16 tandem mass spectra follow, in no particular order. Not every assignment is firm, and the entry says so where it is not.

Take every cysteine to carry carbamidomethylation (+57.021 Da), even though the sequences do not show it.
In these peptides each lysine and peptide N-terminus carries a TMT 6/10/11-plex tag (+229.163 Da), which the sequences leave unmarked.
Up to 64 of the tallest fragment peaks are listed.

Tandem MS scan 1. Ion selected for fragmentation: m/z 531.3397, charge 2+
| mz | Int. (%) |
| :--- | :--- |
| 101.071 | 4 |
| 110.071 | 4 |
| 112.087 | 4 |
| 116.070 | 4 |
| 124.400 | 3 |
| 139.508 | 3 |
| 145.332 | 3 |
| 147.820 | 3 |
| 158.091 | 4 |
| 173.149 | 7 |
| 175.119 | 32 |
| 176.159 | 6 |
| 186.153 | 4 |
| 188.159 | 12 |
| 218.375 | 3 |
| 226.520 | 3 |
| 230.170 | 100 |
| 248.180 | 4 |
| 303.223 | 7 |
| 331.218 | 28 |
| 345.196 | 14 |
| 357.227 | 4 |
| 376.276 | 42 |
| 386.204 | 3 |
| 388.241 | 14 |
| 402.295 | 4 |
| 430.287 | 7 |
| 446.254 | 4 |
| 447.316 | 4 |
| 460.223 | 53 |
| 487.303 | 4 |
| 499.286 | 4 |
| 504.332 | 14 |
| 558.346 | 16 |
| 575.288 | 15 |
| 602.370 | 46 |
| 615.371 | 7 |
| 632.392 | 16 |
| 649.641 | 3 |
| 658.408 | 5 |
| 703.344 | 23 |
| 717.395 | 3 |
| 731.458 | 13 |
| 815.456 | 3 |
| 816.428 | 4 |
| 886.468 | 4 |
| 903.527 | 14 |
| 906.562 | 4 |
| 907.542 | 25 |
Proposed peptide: unknown

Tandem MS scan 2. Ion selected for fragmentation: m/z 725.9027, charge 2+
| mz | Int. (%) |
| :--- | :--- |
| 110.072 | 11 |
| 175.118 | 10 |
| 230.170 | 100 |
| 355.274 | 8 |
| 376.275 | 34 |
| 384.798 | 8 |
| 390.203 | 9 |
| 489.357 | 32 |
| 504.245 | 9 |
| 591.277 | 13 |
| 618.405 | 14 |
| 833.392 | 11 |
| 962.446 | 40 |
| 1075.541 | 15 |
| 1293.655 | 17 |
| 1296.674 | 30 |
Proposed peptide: CNSLEEIK [90%]
Calculated monoisotopic mass: 1449.7903 Da
Mass error: +0.4 ppm
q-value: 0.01
Protein: Spectrin alpha chain, non-erythrocytic 1 (SPTAN1, Q13813)
Order not shown by the fragments: L4-E5
Fragment annotation: 230.170 cleaved tag; 376.275 y1; 390.203 b1; 489.357 y2; 504.245 b2; 591.277 b3; 618.405 y3; 833.392 b5; 962.446 b6; 1075.541 b7

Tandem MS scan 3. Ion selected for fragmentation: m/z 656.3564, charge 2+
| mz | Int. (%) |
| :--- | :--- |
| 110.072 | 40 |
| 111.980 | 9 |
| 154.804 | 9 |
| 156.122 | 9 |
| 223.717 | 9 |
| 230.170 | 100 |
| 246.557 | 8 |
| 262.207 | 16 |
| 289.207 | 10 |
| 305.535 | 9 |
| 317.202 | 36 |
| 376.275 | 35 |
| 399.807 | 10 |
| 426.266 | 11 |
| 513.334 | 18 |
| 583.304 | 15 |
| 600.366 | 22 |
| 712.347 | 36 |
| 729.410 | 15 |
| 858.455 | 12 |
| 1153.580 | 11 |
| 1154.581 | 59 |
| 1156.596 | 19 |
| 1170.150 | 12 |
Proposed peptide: SHEESHK [95%]
Calculated monoisotopic mass: 1310.6985 Da
Mass error: -0.2 ppm
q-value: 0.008
Protein: Protein S100-A8 (S100A8, P05109)
Order not shown by the fragments: none
Fragment annotation: 110.072 H immonium; 230.170 cleaved tag; 289.207 a1; 317.202 b1; 376.275 y1; 426.266 a2; 513.334 y2; 583.304 b3; 600.366 y3; 712.347 b4; 729.410 y4; 858.455 y5

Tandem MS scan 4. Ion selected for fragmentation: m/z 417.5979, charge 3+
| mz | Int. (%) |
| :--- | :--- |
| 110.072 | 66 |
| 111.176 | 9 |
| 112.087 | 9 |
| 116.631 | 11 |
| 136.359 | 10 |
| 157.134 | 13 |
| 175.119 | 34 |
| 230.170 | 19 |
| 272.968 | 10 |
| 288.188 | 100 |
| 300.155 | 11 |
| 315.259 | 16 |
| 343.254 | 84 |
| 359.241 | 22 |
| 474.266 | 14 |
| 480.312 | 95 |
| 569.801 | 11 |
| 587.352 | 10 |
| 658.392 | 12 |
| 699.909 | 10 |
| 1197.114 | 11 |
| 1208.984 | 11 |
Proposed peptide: LHLALDIAR [99%]
Calculated monoisotopic mass: 1249.7709 Da
Mass error: +0.7 ppm
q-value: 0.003
Protein: Dual specificity testis-specific protein kinase 1 (TESK1, Q15569)
Order not shown by the fragments: I7-A8
Fragment annotation: 110.072 H immonium; 112.087 R-NH3 immonium; 175.119 y1; 230.170 cleaved tag; 300.155 int. ALD; 315.259 a1; 343.254 b1; 359.241 y3; 474.266 y4; 480.312 b2; 587.352 y5; 658.392 y6

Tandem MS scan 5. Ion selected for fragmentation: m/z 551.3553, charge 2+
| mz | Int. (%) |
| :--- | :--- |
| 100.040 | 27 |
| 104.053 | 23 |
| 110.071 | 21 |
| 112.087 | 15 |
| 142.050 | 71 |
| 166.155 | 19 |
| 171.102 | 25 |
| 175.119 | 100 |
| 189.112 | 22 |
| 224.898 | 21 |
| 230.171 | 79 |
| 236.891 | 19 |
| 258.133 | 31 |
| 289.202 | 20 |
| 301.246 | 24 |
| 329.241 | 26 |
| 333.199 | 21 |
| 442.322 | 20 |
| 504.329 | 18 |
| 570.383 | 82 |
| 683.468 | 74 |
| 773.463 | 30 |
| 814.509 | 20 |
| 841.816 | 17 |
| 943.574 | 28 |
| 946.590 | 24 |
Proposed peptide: VLQLMLR [90%]
Calculated monoisotopic mass: 1100.6943 Da
Mass error: +1.6 ppm
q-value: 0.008
Protein: DNA replication licensing factor MCM5 (MCM5, P33992)
Order not shown by the fragments: none
Fragment annotation: 104.053 M immonium; 112.087 R-NH3 immonium; 175.119 y1; 230.171 cleaved tag; 301.246 a1; 329.241 b1; 442.322 b2; 570.383 b3; 683.468 b4; 814.509 b5

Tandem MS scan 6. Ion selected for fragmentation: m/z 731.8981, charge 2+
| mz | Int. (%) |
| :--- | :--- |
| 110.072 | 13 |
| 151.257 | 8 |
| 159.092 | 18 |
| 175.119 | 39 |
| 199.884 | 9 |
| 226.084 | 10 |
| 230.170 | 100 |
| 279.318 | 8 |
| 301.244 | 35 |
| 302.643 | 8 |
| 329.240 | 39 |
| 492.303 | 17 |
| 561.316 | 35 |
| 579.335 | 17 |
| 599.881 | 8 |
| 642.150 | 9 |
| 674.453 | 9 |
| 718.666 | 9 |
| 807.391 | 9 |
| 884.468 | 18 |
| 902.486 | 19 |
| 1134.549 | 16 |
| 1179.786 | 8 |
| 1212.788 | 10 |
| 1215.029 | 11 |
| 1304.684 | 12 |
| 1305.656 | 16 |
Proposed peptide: VYSPPEWISR [80%]
Fragment annotation: 159.092 W immonium; 175.119 y1; 230.170 cleaved tag; 301.244 a1; 329.240 b1; 492.303 b2; 561.316 y4; 579.335 b3; 884.468 y7; 902.486 b6

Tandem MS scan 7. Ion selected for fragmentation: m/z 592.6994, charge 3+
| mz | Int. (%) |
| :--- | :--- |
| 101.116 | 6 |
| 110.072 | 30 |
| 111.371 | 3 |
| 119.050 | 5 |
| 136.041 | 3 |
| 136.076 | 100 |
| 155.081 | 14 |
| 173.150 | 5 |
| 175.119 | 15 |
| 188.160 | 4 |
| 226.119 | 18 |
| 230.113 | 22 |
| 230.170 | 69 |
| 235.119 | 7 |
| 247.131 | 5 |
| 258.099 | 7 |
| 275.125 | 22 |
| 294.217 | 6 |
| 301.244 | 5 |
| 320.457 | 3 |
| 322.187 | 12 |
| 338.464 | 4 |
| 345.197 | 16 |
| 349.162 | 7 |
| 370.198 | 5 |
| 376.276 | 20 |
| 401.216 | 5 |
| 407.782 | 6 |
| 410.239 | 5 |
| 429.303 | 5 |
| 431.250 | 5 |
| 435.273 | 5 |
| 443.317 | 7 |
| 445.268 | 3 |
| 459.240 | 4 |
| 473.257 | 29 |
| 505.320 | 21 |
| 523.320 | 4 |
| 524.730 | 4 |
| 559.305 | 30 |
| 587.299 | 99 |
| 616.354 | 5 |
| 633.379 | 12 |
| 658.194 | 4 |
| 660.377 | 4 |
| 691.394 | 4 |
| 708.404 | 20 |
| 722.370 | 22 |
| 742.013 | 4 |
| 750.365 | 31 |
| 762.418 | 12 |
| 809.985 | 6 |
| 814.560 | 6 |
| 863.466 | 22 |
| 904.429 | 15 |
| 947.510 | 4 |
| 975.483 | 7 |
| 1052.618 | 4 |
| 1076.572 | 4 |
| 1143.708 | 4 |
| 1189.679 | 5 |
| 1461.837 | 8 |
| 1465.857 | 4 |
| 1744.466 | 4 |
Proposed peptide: KLNVTEQEK [98%]
Calculated monoisotopic mass: 1775.0761 Da
Mass error: +0.1 ppm
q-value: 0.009
Protein: Alpha-enolase (ENO1, P06733)
Order not shown by the fragments: none
Fragment annotation: 230.170 cleaved tag; 294.217 b1++; 376.276 y1; 407.782 b3++; 473.257 y6-NH3++; 505.320 y2; 616.354 y3-NH3; 633.379 y3; 762.418 y4; 814.560 b3; 863.466 y5; 1076.572 y7; 1143.708 b6; 1189.679 y8

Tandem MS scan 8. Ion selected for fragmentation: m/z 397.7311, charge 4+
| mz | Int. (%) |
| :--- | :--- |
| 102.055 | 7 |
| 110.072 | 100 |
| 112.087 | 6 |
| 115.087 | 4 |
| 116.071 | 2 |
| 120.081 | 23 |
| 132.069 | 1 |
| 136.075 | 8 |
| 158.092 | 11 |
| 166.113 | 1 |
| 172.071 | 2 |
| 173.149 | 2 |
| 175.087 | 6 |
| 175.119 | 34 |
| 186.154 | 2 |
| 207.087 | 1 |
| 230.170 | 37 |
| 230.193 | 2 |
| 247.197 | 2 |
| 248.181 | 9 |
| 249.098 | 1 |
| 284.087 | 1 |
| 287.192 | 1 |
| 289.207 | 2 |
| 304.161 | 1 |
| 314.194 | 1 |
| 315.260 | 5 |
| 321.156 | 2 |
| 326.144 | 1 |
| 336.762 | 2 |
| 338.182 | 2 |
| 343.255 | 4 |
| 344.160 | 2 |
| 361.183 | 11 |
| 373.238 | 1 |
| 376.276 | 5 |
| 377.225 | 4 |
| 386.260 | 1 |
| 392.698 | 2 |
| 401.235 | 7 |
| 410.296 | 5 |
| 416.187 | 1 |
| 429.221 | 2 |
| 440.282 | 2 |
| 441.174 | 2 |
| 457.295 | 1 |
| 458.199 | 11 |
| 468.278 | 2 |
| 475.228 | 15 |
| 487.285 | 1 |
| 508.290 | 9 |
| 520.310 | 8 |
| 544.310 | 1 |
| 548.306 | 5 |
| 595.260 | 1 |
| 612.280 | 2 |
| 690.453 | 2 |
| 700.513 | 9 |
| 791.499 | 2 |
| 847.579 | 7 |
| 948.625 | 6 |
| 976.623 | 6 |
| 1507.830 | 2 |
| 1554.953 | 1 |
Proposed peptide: IKFEHNGER [99%]
Calculated monoisotopic mass: 1586.8935 Da
Mass error: +1.1 ppm
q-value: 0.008
Protein: Mitogen-activated protein kinase kinase kinase 3 (MAP3K3, Q99759)
Order not shown by the fragments: none
Fragment annotation: 102.055 E immonium; 110.072 H immonium; 112.087 R-NH3 immonium; 120.081 F immonium; 158.092 y1-NH3; 172.071 int. NG; 175.119 y1; 230.170 cleaved tag; 304.161 y2; 315.260 a1; 343.255 b1; 344.160 y3-NH3; 361.183 y3; 458.199 y4-NH3; 475.228 y4; 595.260 y5-NH3; 612.280 y5; 700.513 b2; 847.579 b3; 948.625 a4; 976.623 b4

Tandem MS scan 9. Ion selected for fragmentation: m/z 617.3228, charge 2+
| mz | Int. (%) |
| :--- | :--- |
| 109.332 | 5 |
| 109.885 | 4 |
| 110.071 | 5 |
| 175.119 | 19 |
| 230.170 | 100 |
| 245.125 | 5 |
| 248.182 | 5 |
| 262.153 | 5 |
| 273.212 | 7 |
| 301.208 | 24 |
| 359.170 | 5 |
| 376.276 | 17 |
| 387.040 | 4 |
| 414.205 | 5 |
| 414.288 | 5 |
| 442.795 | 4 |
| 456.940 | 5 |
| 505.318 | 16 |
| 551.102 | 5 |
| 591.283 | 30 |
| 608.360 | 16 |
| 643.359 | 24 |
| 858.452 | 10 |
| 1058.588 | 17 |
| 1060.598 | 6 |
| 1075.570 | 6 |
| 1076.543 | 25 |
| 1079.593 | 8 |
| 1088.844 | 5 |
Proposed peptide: AINDNTNSR [90%]
Calculated monoisotopic mass: 1232.6312 Da
Mass error: -0.1 ppm
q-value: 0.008
Protein: Transmembrane emp24 domain-containing protein 2 (TMED2, Q15363)
Order not shown by the fragments: N3-D4, N5-T6
Fragment annotation: 175.119 y1; 230.170 cleaved tag; 245.125 y2-NH3; 262.153 y2; 273.212 a1; 301.208 b1; 359.170 y3-NH3; 414.288 b2; 591.283 y5; 643.359 b4; 858.452 b6

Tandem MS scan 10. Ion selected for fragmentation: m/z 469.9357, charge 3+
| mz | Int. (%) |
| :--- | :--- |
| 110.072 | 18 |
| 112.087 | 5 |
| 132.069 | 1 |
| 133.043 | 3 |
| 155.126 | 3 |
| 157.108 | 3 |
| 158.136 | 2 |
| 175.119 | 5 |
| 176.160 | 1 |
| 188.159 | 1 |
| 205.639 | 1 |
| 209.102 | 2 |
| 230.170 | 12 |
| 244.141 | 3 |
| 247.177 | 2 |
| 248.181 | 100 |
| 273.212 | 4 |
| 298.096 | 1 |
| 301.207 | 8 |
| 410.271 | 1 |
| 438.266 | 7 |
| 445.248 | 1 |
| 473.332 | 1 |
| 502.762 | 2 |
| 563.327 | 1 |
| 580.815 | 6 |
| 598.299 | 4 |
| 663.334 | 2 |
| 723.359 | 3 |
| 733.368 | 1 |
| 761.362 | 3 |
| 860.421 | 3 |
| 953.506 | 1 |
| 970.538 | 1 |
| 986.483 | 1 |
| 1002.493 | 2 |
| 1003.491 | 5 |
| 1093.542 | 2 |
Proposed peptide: unknown

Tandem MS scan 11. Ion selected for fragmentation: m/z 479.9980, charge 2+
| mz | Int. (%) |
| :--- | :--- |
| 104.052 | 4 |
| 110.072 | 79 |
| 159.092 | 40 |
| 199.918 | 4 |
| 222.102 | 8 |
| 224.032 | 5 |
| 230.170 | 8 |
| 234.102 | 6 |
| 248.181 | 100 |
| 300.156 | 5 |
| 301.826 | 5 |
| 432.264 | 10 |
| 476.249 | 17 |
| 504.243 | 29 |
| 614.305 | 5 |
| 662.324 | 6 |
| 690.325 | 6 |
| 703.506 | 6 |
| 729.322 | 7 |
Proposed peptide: not identified

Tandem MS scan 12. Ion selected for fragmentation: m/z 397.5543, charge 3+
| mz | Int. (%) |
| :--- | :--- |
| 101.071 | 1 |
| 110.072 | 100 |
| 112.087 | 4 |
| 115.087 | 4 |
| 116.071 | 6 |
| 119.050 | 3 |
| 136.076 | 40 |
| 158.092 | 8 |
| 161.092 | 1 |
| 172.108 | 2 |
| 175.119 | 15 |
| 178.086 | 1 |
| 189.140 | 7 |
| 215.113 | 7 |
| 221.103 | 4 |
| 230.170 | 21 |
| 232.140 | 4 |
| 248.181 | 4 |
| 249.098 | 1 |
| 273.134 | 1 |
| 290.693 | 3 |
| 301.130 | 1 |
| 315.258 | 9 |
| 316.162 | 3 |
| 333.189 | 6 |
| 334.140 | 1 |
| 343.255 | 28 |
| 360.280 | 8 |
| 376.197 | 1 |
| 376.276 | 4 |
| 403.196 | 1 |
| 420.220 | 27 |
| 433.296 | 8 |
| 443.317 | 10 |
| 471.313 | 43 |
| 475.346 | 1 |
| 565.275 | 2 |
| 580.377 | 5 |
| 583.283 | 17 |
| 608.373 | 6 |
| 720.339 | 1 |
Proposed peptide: LQHYSTGR [98%]
Calculated monoisotopic mass: 1189.6407 Da
Mass error: +0.3 ppm
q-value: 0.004
Protein: Ephrin type-B receptor 1 (EPHB1, P54762)
Order not shown by the fragments: none
Fragment annotation: 101.071 Q immonium; 110.072 H immonium; 112.087 R-NH3 immonium; 136.076 Y immonium; 158.092 y1-NH3; 175.119 y1; 215.113 y2-NH3; 230.170 cleaved tag; 232.140 y2; 273.134 int. HY-CO; 301.130 int. HY; 315.258 a1; 316.162 y3-NH3; 333.189 y3; 343.255 b1; 403.196 y4-NH3; 420.220 y4; 443.317 a2; 471.313 b2; 565.275 y5-H2O; 580.377 a3; 583.283 y5; 608.373 b3; 720.339 y6

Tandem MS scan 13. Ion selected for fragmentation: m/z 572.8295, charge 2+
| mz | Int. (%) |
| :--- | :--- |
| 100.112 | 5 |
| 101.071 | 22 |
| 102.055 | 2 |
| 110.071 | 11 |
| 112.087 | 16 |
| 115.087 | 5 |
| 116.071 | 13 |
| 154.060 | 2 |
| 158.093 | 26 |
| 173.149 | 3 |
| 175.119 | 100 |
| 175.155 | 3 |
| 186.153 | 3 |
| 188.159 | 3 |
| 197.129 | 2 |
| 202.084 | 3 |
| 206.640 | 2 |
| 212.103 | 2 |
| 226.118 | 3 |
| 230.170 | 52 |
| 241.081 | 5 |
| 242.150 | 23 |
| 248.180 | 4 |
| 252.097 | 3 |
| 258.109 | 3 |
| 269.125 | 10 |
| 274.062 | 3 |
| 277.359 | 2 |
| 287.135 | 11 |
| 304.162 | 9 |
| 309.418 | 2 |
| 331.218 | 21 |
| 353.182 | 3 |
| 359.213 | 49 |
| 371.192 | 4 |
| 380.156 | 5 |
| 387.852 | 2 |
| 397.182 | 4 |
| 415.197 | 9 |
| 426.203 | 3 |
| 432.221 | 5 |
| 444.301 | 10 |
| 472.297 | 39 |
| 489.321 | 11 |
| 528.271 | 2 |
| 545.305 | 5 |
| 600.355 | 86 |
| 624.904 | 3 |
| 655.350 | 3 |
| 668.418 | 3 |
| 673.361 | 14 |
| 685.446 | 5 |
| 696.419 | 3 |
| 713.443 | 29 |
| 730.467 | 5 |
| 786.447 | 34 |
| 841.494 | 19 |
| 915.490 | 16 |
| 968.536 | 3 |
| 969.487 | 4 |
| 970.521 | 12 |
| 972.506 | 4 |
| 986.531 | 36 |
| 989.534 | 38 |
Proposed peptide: EIQLQER [95%]
Calculated monoisotopic mass: 1143.6451 Da
Mass error: -0.5 ppm
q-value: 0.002
Protein: Serine/threonine-protein kinase Nek2 (NEK2, P51955)
Order not shown by the fragments: none
Fragment annotation: 101.071 Q immonium; 102.055 E immonium; 112.087 R-NH3 immonium; 158.093 y1-NH3; 175.119 y1; 230.170 cleaved tag; 242.150 int. IQ; 258.109 int. QE; 287.135 y2-NH3; 304.162 y2; 331.218 a1; 353.182 int. LQE-H2O; 359.213 b1; 371.192 int. LQE; 415.197 y3-NH3; 432.221 y3; 444.301 a2; 472.297 b2; 545.305 y4; 600.355 b3; 655.350 y5-H2O; 673.361 y5; 685.446 a4; 696.419 b4-NH3; 713.443 b4; 786.447 y6; 841.494 b5

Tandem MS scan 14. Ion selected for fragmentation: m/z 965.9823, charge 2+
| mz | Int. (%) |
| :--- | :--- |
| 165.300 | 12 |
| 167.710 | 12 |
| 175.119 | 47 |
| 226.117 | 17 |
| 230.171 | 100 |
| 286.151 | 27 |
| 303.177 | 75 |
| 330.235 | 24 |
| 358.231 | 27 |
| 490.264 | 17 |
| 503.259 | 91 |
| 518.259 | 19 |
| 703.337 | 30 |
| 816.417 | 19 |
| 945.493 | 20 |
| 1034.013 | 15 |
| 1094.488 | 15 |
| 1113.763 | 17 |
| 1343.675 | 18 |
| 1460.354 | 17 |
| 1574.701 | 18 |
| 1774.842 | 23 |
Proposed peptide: QCANLQNAIADAEQR [95%]
Calculated monoisotopic mass: 1929.9530 Da
Mass error: -1.5 ppm
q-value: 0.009
Protein: Keratin, type II cytoskeletal 5 (KRT5, P13647)
Order not shown by the fragments: A3-N4, Q6-D11, A12-E13
Fragment annotation: 175.119 y1; 230.171 cleaved tag; 286.151 y2-NH3; 303.177 y2; 330.235 a1; 358.231 b1; 490.264 a2; 503.259 y4; 518.259 b2; 703.337 b4; 816.417 b5

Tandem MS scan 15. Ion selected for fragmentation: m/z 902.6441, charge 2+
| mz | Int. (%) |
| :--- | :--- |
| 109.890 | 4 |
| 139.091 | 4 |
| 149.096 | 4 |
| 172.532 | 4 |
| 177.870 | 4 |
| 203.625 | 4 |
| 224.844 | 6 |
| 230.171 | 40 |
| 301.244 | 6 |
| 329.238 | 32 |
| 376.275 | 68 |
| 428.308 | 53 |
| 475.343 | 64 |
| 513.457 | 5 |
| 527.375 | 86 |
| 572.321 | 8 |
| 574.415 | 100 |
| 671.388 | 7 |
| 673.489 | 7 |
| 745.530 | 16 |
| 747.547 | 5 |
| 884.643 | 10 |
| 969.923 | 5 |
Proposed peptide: unidentified

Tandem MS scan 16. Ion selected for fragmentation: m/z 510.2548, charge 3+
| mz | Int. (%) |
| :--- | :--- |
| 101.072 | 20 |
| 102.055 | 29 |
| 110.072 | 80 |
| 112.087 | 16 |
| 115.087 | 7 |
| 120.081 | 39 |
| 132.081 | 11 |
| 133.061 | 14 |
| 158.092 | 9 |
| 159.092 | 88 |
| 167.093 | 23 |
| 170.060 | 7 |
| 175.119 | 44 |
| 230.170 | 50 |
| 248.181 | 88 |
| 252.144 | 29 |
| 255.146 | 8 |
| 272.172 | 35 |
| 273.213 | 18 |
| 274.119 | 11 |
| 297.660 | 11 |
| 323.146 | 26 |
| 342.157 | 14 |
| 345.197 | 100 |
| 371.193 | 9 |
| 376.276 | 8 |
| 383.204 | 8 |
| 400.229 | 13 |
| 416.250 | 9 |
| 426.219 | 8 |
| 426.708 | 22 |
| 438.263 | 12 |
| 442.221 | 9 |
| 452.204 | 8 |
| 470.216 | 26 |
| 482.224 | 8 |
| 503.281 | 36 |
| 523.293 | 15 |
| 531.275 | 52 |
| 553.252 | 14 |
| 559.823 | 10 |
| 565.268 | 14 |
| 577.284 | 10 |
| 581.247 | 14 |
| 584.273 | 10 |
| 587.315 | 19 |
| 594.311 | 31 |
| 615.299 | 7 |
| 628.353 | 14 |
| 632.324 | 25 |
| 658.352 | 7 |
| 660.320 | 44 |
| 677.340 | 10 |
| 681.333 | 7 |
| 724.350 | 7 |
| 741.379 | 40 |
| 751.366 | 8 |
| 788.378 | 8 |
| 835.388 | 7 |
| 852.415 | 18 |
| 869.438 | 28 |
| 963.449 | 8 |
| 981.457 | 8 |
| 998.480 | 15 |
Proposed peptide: none found

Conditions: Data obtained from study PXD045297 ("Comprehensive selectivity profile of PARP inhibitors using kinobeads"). Origin (species): Homo sapiens. Kinobeads competition pull-down with PARP inhibitors (olaparib, talazoparib, niraparib) in a lysate mix of human cell lines and placenta, in a 9-point dose-response with TMT quantification. The aim is to find kinase off-targets of each inhibitor. Protease for the digest: trypsin.